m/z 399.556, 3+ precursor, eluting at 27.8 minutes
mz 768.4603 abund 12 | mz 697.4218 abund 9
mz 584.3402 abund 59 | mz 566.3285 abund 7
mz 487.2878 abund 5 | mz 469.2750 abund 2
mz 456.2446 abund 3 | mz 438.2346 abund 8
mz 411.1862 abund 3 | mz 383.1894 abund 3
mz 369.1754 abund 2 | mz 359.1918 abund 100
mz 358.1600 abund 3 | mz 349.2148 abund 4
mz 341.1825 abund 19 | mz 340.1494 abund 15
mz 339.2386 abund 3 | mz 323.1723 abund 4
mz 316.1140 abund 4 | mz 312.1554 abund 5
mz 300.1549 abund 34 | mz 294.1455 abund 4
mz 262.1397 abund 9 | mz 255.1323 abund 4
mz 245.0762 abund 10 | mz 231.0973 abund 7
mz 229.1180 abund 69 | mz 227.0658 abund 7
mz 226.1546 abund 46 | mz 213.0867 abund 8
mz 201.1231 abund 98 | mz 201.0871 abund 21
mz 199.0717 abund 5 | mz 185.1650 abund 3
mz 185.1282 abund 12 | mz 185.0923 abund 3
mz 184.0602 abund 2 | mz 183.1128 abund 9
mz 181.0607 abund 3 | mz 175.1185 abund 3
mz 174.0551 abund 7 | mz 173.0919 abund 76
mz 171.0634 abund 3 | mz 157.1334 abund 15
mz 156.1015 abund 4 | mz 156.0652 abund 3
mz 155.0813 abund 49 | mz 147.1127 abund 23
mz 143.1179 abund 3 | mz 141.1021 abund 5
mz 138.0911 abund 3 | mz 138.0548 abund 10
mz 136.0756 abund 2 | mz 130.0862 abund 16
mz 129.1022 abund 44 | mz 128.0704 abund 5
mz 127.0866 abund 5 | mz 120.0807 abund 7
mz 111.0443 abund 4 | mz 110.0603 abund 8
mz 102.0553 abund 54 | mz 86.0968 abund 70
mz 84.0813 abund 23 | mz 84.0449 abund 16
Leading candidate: AEDLALPKPDK - very high, 99%
PTMs: none; Molecular formula: C53H89N13O18; Backbone bonds with an ion: 9 of 10; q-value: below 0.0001; Species: Priestia megaterium; Measured neutral mass: 1195.646 Da
Explained peaks:
y1 147.1127
y2 262.1397
y3 359.1918
y4 487.2878
y5 584.3402
y6 697.4218
y6++ 349.2148
y7 768.4603
b2 201.0871
b3 316.1140
y1-H2O 129.1022
y1-NH3 130.0862
y3-H2O 341.1825
y4-H2O 469.2750
y5-H2O 566.3285
b4-H2O 411.1862
a2 173.0919
LA-CO internal 157.1334
PD-CO internal 185.0923
LA internal 185.1282
DL-CO internal 201.1231
PD internal 213.0867
PK internal 226.1546
ED-H2O internal 227.0658
DL internal 229.1180
ED internal 245.0762
DLA internal 300.1549
LPK internal 339.2386
EDL-H2O internal 340.1494
EDL internal 358.1600
PKPD internal 438.2346
imm. E-H2O 84.0449
imm. K-NH3 84.0813
imm. L/I 86.0968
imm. E 102.0553

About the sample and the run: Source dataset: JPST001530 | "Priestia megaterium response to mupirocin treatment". In terms of species, the sample is from Priestia megaterium NBRC 15308 = ATCC 14581. Sample details: strain: NBRC 15308 (ATCC 14581). The protease used was trypsin. These spectra were measured on Q Exactive.